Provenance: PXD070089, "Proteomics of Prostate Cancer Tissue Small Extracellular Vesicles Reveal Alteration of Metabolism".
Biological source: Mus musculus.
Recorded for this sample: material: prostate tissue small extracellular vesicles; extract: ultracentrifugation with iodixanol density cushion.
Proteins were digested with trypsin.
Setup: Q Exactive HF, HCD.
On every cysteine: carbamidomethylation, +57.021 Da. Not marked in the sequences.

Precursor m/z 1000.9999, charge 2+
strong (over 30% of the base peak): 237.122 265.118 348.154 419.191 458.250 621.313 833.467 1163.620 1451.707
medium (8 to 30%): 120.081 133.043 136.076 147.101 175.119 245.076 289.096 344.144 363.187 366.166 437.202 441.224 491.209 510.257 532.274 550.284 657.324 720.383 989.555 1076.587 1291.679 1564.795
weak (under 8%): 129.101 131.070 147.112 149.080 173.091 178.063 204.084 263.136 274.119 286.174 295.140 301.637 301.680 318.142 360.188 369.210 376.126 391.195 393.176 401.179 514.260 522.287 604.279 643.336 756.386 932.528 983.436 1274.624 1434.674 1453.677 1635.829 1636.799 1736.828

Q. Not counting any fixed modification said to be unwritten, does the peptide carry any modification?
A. Negative.

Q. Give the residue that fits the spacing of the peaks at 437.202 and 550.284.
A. A difference of 113.082 is observed; it matches leucine or isoleucine (L/I), residue mass 113.084.

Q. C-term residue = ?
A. Arginine (R)

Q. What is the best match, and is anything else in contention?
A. TYTAICQSSGVIVYPWR
Chance of being right: 99%

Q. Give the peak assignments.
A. y(1) 175.119, y(3) 458.250, y(4) 621.313, y(5) 720.383, y(6) 833.467, y(7) 932.528, y(8) 989.555, y(9) 1076.587, y(10) 1163.620, y(11) 1291.679, y(12) 1451.707, y(13) 1564.795, y(14) 1635.829, b(2) 265.118, b(3) 366.166, b(4) 437.202, b(5) 550.284, y(3)-NH3 441.224, y(12)-NH3 1434.674, b(3)-H2O 348.154, b(4)-H2O 419.191, b(5)-H2O 532.274, a(2) 237.122, internal TA 173.091, internal VY 263.136, internal IC 274.119, internal TAI 286.174, internal CQ 289.096, internal VYP 360.188, internal CQS 376.126, imm. C(cam) 133.043, imm. Y 136.076

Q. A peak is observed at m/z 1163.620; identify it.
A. The peak at m/z 1163.620 is y(10): the last 10 residues (SSGVIVYPWR), charge 1+.

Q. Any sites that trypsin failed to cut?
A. None.